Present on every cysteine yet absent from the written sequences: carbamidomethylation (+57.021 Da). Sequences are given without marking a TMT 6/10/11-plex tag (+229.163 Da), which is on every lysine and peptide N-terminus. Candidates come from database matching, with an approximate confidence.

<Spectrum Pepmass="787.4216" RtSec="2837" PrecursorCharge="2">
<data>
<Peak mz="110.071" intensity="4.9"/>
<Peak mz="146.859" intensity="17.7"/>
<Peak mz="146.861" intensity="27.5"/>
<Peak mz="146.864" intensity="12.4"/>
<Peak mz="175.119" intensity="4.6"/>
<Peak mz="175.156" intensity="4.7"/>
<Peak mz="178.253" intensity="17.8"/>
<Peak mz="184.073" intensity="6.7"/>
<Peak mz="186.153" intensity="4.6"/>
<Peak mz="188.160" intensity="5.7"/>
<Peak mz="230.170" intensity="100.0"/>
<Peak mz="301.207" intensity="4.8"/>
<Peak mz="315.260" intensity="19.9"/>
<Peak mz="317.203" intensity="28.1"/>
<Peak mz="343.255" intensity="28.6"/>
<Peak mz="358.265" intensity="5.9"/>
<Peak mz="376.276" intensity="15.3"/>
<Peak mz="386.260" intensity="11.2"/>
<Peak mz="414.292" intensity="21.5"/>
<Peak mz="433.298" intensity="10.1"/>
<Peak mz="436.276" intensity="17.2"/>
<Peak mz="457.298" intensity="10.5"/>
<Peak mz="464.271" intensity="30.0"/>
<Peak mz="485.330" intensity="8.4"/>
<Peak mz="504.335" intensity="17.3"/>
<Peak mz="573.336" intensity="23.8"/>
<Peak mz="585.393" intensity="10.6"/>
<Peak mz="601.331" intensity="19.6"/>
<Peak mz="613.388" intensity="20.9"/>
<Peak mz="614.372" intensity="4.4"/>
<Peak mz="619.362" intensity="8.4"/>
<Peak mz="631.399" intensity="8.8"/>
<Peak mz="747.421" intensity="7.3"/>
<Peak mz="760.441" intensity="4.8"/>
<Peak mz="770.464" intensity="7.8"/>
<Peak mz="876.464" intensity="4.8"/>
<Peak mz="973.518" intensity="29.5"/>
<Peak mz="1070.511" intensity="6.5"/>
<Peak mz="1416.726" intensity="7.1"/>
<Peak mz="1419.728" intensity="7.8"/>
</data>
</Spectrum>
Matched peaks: y1+ 376.276, y2+ 433.298, y3+ 504.335, y4+ 619.362, y5+ 747.421, y6+ 876.464, y7+ 973.518, b1+ 317.203, b2+ 464.271, b3+ 601.331, b7+ 1070.511, y1-H2O+ 358.265, a2+ 436.276, a3+ 573.336, imm(H) 110.071, tag ion 230.170
Suggested sequence: SFHPEQDAGK
Match probability: 99%
Modified residues: only the fixed ones; Theoretical neutral mass: 1572.8302 Da; Mass error: -1.0 ppm; Matched intensity: 54%; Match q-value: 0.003; Residues whose order the peaks leave open: none

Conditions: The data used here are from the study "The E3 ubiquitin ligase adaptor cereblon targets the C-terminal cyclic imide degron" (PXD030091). Species listed for the study: Homo sapiens and Bos taurus. The sample: strain: HEK293T; material: cultured cells; extract: tryptic peptides, high-pH reversed-phase fraction; fraction: 8. The protease here was trypsin. The spectra come from Orbitrap Fusion Lumos, and fragmentation was by HCD.